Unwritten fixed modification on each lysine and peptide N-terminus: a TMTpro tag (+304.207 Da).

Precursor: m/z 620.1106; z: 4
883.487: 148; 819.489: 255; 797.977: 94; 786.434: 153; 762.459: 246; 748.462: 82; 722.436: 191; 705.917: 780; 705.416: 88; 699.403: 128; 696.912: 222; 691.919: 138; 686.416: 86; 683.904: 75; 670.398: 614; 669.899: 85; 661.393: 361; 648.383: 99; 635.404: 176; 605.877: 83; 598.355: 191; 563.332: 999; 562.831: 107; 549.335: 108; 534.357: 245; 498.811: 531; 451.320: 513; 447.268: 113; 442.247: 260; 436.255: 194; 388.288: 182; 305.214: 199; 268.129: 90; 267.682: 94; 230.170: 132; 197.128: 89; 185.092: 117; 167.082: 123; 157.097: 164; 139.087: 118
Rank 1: MQKEITALAPSTM[+15.9949]K [99%]
PTMs: oxidation on M13; Elemental formula: C90[13C]21H192N20[15N]6O31S2; Intensity explained: 80%; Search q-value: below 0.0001; Stretches of unproven order: Q2-K3, I5-T6
Assignments: 451.320 -> y1, 598.355 -> y2, 699.403 -> y3, 786.434 -> y4, 883.487 -> y5, 442.247 -> y5++, 436.255 -> b1, 498.811 -> b3++, 563.332 -> b4++, 670.398 -> b6++, 705.917 -> b7++, 762.459 -> b8++, 797.977 -> b9++, 534.357 -> y2-CH4SO, 635.404 -> y3-CH4SO, 722.436 -> y4-CH4SO, 819.489 -> y5-CH4SO, 661.393 -> b6-H2O++, 696.912 -> b7-H2O++, 157.097 -> int PS-CO, 167.082 -> int PS-H2O, 185.092 -> int PS, 305.214 -> intact tag

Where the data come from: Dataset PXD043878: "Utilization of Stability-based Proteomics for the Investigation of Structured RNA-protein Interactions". Source species: Homo sapiens. Sample details: strain: LNCaP; material: nuclear lysate. Digest: trypsin. Tandem mass spectra were obtained on Orbitrap Exploris 480 by means of HCD fragmentation.